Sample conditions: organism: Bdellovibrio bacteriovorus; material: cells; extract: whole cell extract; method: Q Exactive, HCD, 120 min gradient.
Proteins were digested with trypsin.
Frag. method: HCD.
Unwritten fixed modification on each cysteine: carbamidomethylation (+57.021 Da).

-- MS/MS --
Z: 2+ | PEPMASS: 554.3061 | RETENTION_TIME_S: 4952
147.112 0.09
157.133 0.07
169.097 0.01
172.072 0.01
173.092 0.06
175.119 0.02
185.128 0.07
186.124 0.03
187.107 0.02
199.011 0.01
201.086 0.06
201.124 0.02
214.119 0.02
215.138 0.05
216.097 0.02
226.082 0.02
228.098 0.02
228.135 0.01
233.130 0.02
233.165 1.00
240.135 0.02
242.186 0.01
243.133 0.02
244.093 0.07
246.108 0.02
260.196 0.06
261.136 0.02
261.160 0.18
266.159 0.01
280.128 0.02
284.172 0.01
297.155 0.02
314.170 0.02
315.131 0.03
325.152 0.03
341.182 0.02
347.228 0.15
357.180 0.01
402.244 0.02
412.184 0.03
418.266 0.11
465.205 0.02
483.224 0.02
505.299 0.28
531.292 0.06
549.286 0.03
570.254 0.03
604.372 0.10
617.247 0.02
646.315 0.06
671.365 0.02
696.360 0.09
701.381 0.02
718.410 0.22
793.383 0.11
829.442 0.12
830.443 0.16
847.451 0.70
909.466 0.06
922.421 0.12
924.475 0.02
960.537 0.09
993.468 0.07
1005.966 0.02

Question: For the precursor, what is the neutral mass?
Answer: Result 1106.598 Da; calc: (m/z − 1.00728) × 2.

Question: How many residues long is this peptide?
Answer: Its length is 10 residues.

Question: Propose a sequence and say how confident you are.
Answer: FIENVSASLK
Conf.: 99%

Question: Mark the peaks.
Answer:
233.165 a2+
847.451 y8+
505.299 y5+
718.410 y7+
261.160 b2+
347.228 y3+
829.442 y8-H2O+
418.266 y4+
604.372 y6+
147.112 y1+
960.537 y9+
244.093 int EN
260.196 y2+
215.138 int IE-CO
186.124 int NV-CO
187.107 int VS
226.082 int EN-H2O
216.097 int EN-CO
201.124 int SL
214.119 int NV
243.133 int IE
701.381 y7-NH3+
246.108 int SAS
228.098 int SAS-H2O
357.180 int IEN
242.186 y2-H2O+
169.097 int VS-H2O
Probable co-eluting peptide: LAEFDEINR (2+), giving y1+ 175.119, b2+ 185.128, b3+ 314.170, y3+ 402.244, y4+ 531.292, y5+ 646.315, y6+ 793.383, y7+ 922.421, y8+ 993.468